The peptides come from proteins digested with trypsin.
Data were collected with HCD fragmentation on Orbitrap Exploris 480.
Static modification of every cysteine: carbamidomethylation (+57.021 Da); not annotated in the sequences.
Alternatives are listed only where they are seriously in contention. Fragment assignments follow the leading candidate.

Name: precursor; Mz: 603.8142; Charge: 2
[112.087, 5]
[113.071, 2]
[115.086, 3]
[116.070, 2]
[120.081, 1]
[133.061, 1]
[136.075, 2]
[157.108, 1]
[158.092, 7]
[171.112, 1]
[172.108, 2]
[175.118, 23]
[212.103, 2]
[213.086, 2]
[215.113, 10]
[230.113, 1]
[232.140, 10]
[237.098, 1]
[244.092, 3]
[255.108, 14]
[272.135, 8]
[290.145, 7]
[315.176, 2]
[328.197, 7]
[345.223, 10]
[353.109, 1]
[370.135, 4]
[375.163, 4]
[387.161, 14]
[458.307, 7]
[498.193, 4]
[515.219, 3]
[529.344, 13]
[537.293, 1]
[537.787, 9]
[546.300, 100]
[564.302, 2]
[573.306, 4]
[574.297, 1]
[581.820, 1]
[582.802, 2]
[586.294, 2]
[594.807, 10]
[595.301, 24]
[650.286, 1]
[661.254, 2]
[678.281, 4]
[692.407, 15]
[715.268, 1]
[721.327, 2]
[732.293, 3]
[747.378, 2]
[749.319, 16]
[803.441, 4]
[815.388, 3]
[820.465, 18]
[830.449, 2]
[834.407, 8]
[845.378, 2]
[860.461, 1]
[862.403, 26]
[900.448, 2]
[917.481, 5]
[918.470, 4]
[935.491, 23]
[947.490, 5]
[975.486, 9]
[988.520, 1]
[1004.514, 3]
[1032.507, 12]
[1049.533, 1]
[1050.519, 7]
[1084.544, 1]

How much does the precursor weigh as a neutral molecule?
With 1.00728 as the proton mass, (m/z − 1.00728) × 2 = 1205.614 Da.

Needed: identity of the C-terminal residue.
Arginine, R.

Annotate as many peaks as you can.
y1 +R 175.12
y2 +G 232.14
y3 +I 345.22
y4 +I 458.31
y5 +A 529.34
y6 +Y 692.41
y7 +Q 820.47
y8 +D 935.49
y9++ +R 546.30
b2 +DR 272.14
b3 +D 387.16
b4 +Q 515.22
b5 +Y 678.28
b6 +A 749.32
b6++ 375.16
b7 +I 862.40
b8 +I 975.49
b9 +G 1032.51
y1-H2O 157.11
y1-NH3 158.09
y2-NH3 215.11
y3-NH3 328.20
y7-NH3 803.44
y8-H2O 917.48
y8-NH3 918.47
y9-H2O++ 537.29
y9-NH3++ 537.79
b2-NH3 255.11
b3-NH3 370.14
b4-NH3 498.19
b5-NH3 661.25
b6-NH3 732.29
b7-NH3 845.38
a5 650.29
a6 721.33
a7 834.41
a8 947.49
a9 1004.51
precursor-H2O++ 594.81
precursor-NH3++ 595.30
int(IG) 171.11
int(DQ) 244.09
R-NH3 immonium 112.09
Y immonium 136.08

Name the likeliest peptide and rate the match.
DRDQYAIIGR, probability 99%